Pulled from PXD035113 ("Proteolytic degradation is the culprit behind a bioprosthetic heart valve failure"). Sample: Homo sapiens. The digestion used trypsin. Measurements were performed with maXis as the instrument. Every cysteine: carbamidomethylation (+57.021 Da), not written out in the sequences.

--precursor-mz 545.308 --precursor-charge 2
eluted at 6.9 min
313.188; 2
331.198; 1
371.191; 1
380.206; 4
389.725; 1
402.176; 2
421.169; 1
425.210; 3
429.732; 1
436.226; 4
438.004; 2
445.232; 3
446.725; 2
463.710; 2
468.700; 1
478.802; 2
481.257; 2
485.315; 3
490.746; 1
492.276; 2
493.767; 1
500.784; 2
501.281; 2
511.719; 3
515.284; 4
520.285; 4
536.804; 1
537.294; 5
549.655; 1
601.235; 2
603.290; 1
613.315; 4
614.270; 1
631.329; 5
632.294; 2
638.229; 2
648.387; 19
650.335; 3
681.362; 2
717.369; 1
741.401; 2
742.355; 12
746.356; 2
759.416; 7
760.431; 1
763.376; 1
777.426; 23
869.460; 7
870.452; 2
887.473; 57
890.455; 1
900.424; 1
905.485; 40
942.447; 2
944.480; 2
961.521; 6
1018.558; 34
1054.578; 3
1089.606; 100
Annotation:
485.315  y(4)
648.387  y(5) +Y
777.426  y(6) +E
905.485  y(7) +Q
313.188  b(3) +LAQ
759.416  y(6)-H2O
380.206  y(6)-H2O 2+
887.473  y(7)-H2O
1089.606  precursor
421.169  int(QEY)
Likeliest peptide: LAQEYS[Dehydrated]KLR - 75%